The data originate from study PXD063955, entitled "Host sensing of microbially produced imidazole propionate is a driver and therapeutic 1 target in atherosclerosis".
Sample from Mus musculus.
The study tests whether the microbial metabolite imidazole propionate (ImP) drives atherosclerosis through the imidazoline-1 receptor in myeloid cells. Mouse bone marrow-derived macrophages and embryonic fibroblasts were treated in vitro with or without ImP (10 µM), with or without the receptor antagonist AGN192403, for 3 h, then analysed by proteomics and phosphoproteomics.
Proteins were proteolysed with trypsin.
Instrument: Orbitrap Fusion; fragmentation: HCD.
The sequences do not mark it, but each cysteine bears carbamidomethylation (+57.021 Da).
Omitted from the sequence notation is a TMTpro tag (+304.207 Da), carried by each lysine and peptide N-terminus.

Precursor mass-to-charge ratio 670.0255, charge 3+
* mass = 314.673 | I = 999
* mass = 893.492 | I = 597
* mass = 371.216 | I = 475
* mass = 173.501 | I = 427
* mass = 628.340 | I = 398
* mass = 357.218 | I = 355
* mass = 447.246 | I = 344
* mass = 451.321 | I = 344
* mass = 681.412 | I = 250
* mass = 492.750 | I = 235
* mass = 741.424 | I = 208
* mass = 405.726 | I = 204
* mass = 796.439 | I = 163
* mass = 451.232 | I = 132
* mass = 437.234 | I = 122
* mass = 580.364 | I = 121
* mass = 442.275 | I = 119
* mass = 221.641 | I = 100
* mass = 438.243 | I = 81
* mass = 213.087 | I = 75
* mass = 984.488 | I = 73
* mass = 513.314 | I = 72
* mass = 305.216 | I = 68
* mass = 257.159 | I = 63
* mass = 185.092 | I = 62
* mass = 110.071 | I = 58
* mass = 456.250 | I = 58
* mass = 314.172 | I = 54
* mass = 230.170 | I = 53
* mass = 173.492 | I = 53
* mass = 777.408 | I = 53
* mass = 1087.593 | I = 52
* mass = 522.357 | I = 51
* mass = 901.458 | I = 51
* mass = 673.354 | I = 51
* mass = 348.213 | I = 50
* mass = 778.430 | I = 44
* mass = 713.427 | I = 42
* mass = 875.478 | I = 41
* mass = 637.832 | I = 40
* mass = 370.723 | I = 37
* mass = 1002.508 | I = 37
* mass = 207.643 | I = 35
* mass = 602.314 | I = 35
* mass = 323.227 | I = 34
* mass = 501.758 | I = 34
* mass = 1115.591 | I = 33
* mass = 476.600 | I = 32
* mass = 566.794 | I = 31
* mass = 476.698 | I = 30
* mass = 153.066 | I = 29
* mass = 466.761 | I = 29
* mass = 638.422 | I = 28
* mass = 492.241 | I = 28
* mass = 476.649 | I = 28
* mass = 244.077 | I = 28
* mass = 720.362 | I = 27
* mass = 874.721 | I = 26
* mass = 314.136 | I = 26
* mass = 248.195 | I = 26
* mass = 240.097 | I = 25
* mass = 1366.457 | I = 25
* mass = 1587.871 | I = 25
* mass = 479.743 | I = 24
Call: HADICTLPDTEK - high
Mods: only the fixed ones
Molecular formula: C74[13C]14H144N18[15N]4O28S
Monoisotopic mass: 2007.0592 Da
Mass error: -2.3 ppm
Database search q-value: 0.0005
Protein: Albumin (ALB, P02769)
Organism: Bos taurus
Order taken from the database: none
Annotated peaks:
* mass = 314.673 | I = 999 | label = b3²⁺
* mass = 893.492 | I = 597 | label = y5
* mass = 371.216 | I = 475 | label = b4²⁺
* mass = 173.501 | I = 427 | label = n/a
* mass = 628.340 | I = 398 | label = b3
* mass = 357.218 | I = 355 | label = n/a
* mass = 447.246 | I = 344 | label = y5²⁺
* mass = 451.321 | I = 344 | label = y1
* mass = 681.412 | I = 250 | label = y3
* mass = 492.750 | I = 235 | label = b6-H2O²⁺
* mass = 741.424 | I = 208 | label = b4
* mass = 405.726 | I = 204 | label = n/a
* mass = 796.439 | I = 163 | label = y4
* mass = 451.232 | I = 132 | label = b5²⁺
* mass = 437.234 | I = 122 | label = n/a
* mass = 580.364 | I = 121 | label = y2
* mass = 442.275 | I = 119 | label = b1
* mass = 221.641 | I = 100 | label = b1²⁺
* mass = 438.243 | I = 81 | label = y5-H2O²⁺
* mass = 213.087 | I = 75 | label = internal PD
* mass = 984.488 | I = 73 | label = b6-H2O
* mass = 513.314 | I = 72 | label = b2
* mass = 305.216 | I = 68 | label = intact tag
* mass = 257.159 | I = 63 | label = b2²⁺
* mass = 185.092 | I = 62 | label = internal PD-CO
* mass = 110.071 | I = 58 | label = imm. H
* mass = 456.250 | I = 58 | label = n/a
* mass = 314.172 | I = 54 | label = n/a
* mass = 230.170 | I = 53 | label = n/a
* mass = 173.492 | I = 53 | label = n/a
* mass = 777.408 | I = 53 | label = n/a
* mass = 1087.593 | I = 52 | label = a7
* mass = 522.357 | I = 51 | label = n/a
* mass = 901.458 | I = 51 | label = b5
* mass = 673.354 | I = 51 | label = n/a
* mass = 348.213 | I = 50 | label = n/a
* mass = 778.430 | I = 44 | label = y4-H2O
* mass = 713.427 | I = 42 | label = a4
* mass = 875.478 | I = 41 | label = y5-H2O
* mass = 637.832 | I = 40 | label = n/a
* mass = 370.723 | I = 37 | label = n/a
* mass = 1002.508 | I = 37 | label = b6
* mass = 207.643 | I = 35 | label = n/a
* mass = 602.314 | I = 35 | label = n/a
* mass = 323.227 | I = 34 | label = n/a
* mass = 501.758 | I = 34 | label = b6²⁺
* mass = 1115.591 | I = 33 | label = b7
* mass = 476.600 | I = 32 | label = n/a
* mass = 566.794 | I = 31 | label = n/a
* mass = 476.698 | I = 30 | label = n/a
* mass = 153.066 | I = 29 | label = n/a
* mass = 466.761 | I = 29 | label = n/a
* mass = 638.422 | I = 28 | label = n/a
* mass = 492.241 | I = 28 | label = n/a
* mass = 476.649 | I = 28 | label = n/a
* mass = 244.077 | I = 28 | label = n/a
* mass = 720.362 | I = 27 | label = n/a
* mass = 874.721 | I = 26 | label = n/a
* mass = 314.136 | I = 26 | label = internal PDT
* mass = 248.195 | I = 26 | label = n/a
* mass = 240.097 | I = 25 | label = n/a
* mass = 1366.457 | I = 25 | label = n/a
* mass = 1587.871 | I = 25 | label = n/a
* mass = 479.743 | I = 24 | label = n/a